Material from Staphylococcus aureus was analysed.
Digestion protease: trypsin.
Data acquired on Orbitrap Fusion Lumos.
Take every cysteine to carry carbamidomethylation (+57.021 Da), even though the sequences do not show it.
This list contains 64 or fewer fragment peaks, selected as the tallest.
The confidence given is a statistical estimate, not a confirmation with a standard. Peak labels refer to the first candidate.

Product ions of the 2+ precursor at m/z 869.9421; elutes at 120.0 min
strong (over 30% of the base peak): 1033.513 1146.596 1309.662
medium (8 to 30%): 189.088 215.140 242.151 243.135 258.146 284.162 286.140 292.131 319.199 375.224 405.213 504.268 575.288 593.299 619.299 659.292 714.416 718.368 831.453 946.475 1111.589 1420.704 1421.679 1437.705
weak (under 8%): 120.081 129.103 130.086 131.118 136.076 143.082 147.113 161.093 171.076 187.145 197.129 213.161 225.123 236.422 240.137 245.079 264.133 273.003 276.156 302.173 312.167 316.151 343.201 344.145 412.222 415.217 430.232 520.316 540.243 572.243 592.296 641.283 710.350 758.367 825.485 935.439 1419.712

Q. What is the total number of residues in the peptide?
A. Length: 15 residues.

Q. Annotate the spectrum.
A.
y(1)	147.113
y(2)	276.156
y(3)	375.224
y(4)	504.268
y(5)	619.299
y(6)	718.368
y(7)	831.453
y(8)	946.475
y(9)	1033.513
y(10)	1146.596
y(11)	1309.662
y(12)	1437.705
b(2)	189.088
b(3)	302.173
b(4)	430.232
b(5)	593.299
y(1)-H2O	129.103
y(1)-NH3	130.086
y(2)-H2O	258.146
y(12)-H2O	1419.712
y(12)-NH3	1420.704
y(12)-H2O^2+	710.350
b(2)-H2O	171.076
b(3)-H2O	284.162
b(4)-H2O	412.222
b(5)-H2O	575.288
a(2)	161.093
internal TI-CO	187.145
internal TI-H2O	197.129
internal LV	213.161
internal TI	215.140
internal IQ	242.151
internal DE	245.079
internal QY-CO	264.133
internal QY	292.131
internal ISD	316.151
internal TIQ	343.201
internal VDE	344.145
internal IQY	405.213
internal SDLV	415.217
immonium Y	136.076

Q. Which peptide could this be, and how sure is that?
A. STIQYISDLVDEVEK, probability 99%